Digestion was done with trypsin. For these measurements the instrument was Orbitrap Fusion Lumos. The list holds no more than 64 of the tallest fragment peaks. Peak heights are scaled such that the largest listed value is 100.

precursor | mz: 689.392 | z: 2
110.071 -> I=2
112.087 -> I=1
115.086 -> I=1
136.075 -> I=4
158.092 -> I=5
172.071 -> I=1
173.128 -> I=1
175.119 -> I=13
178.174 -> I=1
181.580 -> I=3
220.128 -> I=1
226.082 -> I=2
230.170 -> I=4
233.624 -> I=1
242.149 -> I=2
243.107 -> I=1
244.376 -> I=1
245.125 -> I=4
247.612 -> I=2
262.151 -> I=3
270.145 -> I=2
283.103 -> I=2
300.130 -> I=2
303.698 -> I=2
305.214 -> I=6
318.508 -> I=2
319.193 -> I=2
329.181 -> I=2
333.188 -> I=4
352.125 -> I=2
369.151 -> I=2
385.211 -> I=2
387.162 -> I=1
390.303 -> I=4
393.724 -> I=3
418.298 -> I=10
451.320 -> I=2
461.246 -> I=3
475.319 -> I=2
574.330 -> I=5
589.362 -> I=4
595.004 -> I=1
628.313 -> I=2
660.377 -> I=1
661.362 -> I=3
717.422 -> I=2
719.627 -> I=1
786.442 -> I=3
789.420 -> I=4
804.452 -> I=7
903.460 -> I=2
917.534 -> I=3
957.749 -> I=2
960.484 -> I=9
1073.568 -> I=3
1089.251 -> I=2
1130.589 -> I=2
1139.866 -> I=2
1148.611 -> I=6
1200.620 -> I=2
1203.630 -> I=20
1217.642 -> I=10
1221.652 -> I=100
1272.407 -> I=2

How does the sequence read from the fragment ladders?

Given a precursor m/z of 689.392 and a charge of 2+, the neutral mass equals 1376.769 Da.

y series, C-terminal end first, starting from the mass of water plus a proton (19.018):
y1 175.119: +156.101 = R
y2 262.151: +87.032 = S
y3 333.188: +71.037 = A
y4 461.246: +128.058 = Q
y5 574.330: +113.084 = L/I
y6 661.362: +87.032 = S
y7 789.420: +128.058 = Q
y8 903.460: +114.040 = N
y9 960.484: +57.024 = G
From: last y ion; to: whole peptide (MH+); difference: 417.29 = L/I with the terminal +304.21

We read the b series from the N-terminus, starting from a proton (1.007):
b1 418.298: +417.291 = L/I with the terminal +304.21
b2 475.319: +57.021 = G
b3 589.362: +114.043 = N
b4 717.422: +128.060 = Q
b5 804.452: +87.030 = S
b6 917.534: +113.082 = L/I

The peptide [TMTpro]-LGNQSLQASR is the match, with a theoretical mass of 1376.770 Da. Caveat: nothing in these steps tells L from I.

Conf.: 99%
Marked peaks:
- y_1, 175.12
- y_2, 262.15
- y_3, 333.19
- y_4, 461.25
- y_5, 574.33
- y_6, 661.36
- y_7, 789.42
- y_8, 903.46
- y_9, 960.48
- b_1, 418.30
- b_2, 475.32
- b_3, 589.36
- b_4, 717.42
- b_5, 804.45
- b_6, 917.53
- y_1-NH3, 158.09
- y_2-NH3, 245.13
- b_5-H2O, 786.44
- a_1, 390.30
- int(GNQ), 300.13
- int(QSL), 329.18
- int(GNQS), 387.16
- imm(R-NH3), 112.09
- whole tag, 305.21